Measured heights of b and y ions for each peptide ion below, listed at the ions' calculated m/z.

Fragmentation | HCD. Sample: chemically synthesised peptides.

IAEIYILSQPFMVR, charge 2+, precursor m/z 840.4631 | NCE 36
175.119 <29> y(1)
185.128 <59> b(2)
274.187 <8> y(2)
314.171 <96> b(3)
405.228 <6> y(3)
427.255 <16> b(4)
552.296 <2> y(4)
590.318 <18> b(5)
649.349 <57> y(5)
777.408 <18> y(6)
864.440 <87> y(7)
977.524 <100> y(8)
1090.608 <61> y(9)
1253.671 <75> y(10)
1366.755 <10> y(11)
1495.798 <2> y(12)

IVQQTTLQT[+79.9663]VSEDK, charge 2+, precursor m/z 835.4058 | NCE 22
147.113 <5> y(1)
213.160 <14> b(2)
262.140 <12> y(2)
341.218 <35> b(3)
391.182 <11> y(3)
469.277 <19> b(4)
478.214 <68> y(4)
570.325 <22> b(5)
577.283 <11> y(5)
601.271 <5> y(10)++
729.330 <100> y(12)++
758.297 <19> y(6)
778.864 <15> y(13)++
784.456 <10> b(7)
886.355 <19> y(7)
912.515 <12> b(8)
999.439 <27> y(8)
1100.487 <48> y(9)
1192.597 <10> b(10)
1201.535 <40> y(10)
1329.593 <8> y(11)

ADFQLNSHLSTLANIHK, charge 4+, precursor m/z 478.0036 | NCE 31
147.113 <17> y(1)
187.071 <64> b(2)
256.153 <4> y(4)++
266.161 <22> y(7)+++
284.172 <56> y(2)
291.672 <12> y(5)++
334.140 <6> b(3)
348.214 <8> y(6)++
397.256 <16> y(3)
398.737 <4> y(7)++
442.253 <5> y(8)++
445.577 <6> y(12)+++
462.198 <4> b(4)
483.272 <19> y(13)+++
498.795 <6> y(9)++
511.299 <41> y(4)
525.958 <3> y(14)+++
567.325 <30> y(10)++
574.981 <6> y(15)+++
582.336 <85> y(5)
610.841 <32> y(11)++
664.336 <3> b(12)++
667.862 <54> y(12)++
695.420 <25> y(6)
724.404 <100> y(13)++
788.434 <26> y(14)++
796.468 <20> y(7)
883.500 <53> y(8)
996.584 <19> y(9)
1133.643 <3> y(10)
1220.675 <2> y(11)

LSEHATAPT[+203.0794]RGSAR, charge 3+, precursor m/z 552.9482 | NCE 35
175.119 <34> y(1)
201.123 <12> b(2)
246.156 <1> y(2)
333.188 <1> y(3)
390.210 <12> y(4)
467.225 <20> b(4)
474.249 <8> y(7)++
509.767 <5> y(8)++
538.262 <18> b(5)
560.291 <35> y(9)++
595.810 <100> y(10)++
639.310 <6> b(6)
662.828 <7> b(11)++
664.339 <46> y(11)++
710.347 <19> b(7)
728.861 <25> y(12)++
772.377 <25> y(13)++

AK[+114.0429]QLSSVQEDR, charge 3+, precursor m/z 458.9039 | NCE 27
175.119 <9> y(1)
221.624 <1> b(3)++
274.127 <6> y(4)++
290.146 <11> y(2)
314.182 <6> b(2)
321.682 <3> b(5)++
323.661 <7> y(5)++
365.198 <1> b(6)++
367.177 <1> y(6)++
419.188 <29> y(3)
442.241 <14> b(3)
547.247 <100> y(4)
555.325 <14> b(4)
642.357 <6> b(5)
646.315 <18> y(5)
729.389 <22> b(6)
733.348 <28> y(6)
820.380 <11> y(7)
828.457 <3> b(7)

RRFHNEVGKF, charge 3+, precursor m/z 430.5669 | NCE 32
166.086 <54> y(1)
294.181 <4> y(2)
299.172 <5> b(4)++
351.203 <3> y(3)
356.194 <10> b(5)++
420.715 <100> b(6)++
470.249 <21> b(7)++
498.760 <71> b(8)++
562.807 <77> b(9)++
996.512 <2> b(8)

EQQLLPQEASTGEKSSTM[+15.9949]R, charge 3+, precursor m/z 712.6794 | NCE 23
258.108 <3> b(2)
386.167 <3> b(3)
499.251 <3> b(4)
612.335 <4> b(5)
714.325 <1> y(13)++
762.852 <100> y(14)++
819.394 <27> y(15)++
875.936 <12> y(16)++
939.965 <11> y(17)++

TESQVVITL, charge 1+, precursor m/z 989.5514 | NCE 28
231.098 <17> b(2)
233.150 <7> y(2)
318.130 <7> b(3)
346.234 <2> y(3)
445.302 <2> y(4)
446.188 <36> b(4)
544.370 <2> y(5)
545.257 <100> b(5)
644.325 <73> b(6)
757.409 <26> b(7)
858.457 <10> b(8)